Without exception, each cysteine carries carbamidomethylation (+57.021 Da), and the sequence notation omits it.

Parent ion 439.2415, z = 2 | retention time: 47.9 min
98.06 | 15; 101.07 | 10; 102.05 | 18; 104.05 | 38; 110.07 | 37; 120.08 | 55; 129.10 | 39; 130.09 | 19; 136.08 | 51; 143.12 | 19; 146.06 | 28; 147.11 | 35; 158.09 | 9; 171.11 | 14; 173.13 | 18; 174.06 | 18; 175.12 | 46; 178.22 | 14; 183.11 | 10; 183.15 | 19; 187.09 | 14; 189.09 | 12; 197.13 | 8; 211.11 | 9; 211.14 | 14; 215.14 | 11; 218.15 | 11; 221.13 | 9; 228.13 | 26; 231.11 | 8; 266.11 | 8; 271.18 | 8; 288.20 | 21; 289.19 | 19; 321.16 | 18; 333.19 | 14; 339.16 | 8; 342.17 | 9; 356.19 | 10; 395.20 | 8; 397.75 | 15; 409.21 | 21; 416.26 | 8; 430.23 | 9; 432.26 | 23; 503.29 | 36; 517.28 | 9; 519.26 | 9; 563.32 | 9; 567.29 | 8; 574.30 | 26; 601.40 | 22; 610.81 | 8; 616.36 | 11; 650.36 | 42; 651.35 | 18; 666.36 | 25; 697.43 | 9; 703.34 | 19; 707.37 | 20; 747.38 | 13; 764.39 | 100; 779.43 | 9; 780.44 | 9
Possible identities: {"LGGLQFDK": "99%"}
Mods: none | Error: -2.4 ppm | Matched intensity: 37% | Backbone bonds with an ion: 6 of 7 | Source protein: Conserved oligomeric Golgi complex subunit 4 (COG4, Q9H9E3) | Protein's organism: Homo sapiens
Peak annotations: 101.07 = immonium Q, 120.08 = immonium F, 129.10 = y1-H2O, 130.09 = y1-NH3, 143.12 = a2, 147.11 = y1, 171.11 = b2, 228.13 = b3, 356.19 = internal GGLQ, 409.21 = y3, 430.23 = precursor-H2O^2, 519.26 = y4-H2O, 616.36 = b6, 650.36 = y5, 707.37 = y6, 747.38 = y7-NH3, 764.39 = y7

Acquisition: Sample: Homo sapiens. Sample conditions: material: retinal pigment epithelium, organelle-enriched fraction; clinical group: no AMD (Minnesota Grading System stage 1). Enzyme used for proteolysis: trypsin. These spectra were measured on Orbitrap Fusion Lumos.